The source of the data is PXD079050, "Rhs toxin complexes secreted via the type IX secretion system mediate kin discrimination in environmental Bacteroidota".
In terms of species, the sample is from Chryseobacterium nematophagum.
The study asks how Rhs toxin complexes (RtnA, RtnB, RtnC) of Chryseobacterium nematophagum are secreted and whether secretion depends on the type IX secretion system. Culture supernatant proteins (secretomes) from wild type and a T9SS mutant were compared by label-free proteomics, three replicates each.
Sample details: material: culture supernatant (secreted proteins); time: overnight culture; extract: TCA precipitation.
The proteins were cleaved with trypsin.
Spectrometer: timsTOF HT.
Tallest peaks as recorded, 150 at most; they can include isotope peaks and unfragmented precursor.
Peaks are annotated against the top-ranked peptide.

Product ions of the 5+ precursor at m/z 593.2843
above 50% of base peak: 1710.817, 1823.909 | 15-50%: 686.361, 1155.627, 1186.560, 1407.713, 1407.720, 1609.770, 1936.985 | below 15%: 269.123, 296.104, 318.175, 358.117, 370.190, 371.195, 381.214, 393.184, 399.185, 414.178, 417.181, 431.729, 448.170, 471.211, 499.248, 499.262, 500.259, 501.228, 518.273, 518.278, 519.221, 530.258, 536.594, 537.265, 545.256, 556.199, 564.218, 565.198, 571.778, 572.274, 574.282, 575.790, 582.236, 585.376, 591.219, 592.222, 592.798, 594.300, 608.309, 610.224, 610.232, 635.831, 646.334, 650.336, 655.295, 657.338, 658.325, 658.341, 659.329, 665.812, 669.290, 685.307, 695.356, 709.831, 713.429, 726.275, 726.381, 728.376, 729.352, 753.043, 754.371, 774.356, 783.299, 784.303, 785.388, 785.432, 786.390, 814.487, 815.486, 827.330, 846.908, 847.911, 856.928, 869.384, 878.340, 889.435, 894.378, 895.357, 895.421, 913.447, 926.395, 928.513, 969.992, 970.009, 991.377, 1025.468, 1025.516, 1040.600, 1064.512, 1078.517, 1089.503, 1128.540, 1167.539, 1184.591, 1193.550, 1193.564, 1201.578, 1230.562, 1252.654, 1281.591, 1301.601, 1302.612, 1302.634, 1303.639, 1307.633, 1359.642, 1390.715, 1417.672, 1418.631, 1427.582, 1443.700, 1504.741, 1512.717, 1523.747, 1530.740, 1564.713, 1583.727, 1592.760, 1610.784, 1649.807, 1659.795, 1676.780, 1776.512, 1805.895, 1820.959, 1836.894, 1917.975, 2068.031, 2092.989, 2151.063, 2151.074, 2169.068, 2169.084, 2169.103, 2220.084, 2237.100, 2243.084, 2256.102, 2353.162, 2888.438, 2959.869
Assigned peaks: 269.123 [b3-H2O], 381.214 [y3], 417.181 [PSTM internal], 500.259 [y4-H2O], 518.273 [y4], 537.265 [y14(3+)], 582.236 [a5], 610.232 [b5], 635.831 [y11(2+)], 646.334 [y17(3+)], 686.361 [y6], 695.356 [y12-H2O(2+)], 785.432 [y7], 846.908 [y15-H2O(2+)], 878.340 [b8-NH3], 895.357 [b8], 1025.516 [y18-H2O(2+)], 1040.600 [y9], 1155.627 [y10], 1252.654 [y11-H2O], 1407.713 [y12], 1504.741 [y13-H2O], 1592.760 [y14-NH3], 1609.770 [y14], 1610.784 [y14 isotope], 1710.817 [y15], 1805.895 [y16-H2O], 1823.909 [y16], 1936.985 [y17], 2068.031 [y18], 2151.074 [y19-H2O], 2169.068 [y19], 2256.102 [y20], 2353.162 [y21]
Candidate: ANTC[+57.0215]YPSTMIITSDHDDRVVPAHSFK
Assignment confidence: very strong
Elemental formula: C127H196N36O42S2
Precursor mass error: +3.4 ppm
Matched intensity: 41%
Bond coverage: 16 of 25
Residues the ladder does not order: A1-Y5, S13-D14, R18-V19, P21-A22, S24-K26